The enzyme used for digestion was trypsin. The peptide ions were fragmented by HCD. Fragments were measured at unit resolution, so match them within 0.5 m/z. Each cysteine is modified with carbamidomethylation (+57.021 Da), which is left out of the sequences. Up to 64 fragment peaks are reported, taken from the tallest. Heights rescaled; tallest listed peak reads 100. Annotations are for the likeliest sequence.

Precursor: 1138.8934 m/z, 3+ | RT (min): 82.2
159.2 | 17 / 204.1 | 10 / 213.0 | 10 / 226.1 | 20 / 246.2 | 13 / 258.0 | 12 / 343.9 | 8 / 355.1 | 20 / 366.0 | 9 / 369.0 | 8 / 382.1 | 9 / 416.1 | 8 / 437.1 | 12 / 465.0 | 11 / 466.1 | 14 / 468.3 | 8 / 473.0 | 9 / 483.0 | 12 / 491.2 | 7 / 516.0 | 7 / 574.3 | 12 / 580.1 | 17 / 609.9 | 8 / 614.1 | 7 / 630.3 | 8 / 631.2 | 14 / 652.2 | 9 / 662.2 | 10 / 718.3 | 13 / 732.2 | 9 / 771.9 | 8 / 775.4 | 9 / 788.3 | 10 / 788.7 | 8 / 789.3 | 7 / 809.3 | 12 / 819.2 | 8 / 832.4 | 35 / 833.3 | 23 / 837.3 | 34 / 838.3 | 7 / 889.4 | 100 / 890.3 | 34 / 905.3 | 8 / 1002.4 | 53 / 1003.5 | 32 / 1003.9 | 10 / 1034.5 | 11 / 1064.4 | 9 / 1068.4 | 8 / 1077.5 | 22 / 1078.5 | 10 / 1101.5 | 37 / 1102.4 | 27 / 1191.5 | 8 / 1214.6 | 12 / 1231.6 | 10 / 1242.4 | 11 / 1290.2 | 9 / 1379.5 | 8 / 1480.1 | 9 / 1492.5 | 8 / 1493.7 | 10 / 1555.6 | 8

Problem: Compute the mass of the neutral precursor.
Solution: Mass (neutral) 3413.658 Da, computed as (m/z − 1.00728) × 3.

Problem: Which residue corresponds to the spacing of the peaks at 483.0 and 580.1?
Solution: Gap of 97.1 observed, consistent with residue mass 97.1 for proline (P).

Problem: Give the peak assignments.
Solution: y2 246.2, y6 574.3, y7 631.2, y8 718.3, y9 775.4, y10 832.4, y11 889.4, y12 1002.4, y13 1101.5, y14 1214.6, b2 258.0, b3 355.1, b4 483.0, b5 580.1, b7 837.3, b11 1231.6, b4-17 466.1, b7-18 819.2, a7 809.3, y10 isotope 833.3, b7 isotope 838.3, y11 isotope 890.3, y12 isotope 1003.5, y13 isotope 1102.4

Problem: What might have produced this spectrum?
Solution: QEPQPPCPPLSAGAEISYDYLVIGGGSGGLASAR (confidence 99%)

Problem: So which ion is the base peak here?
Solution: Peak at m/z 889.4, assigned y11: the last 11 residues (GGGSGGLASAR), charge 1+.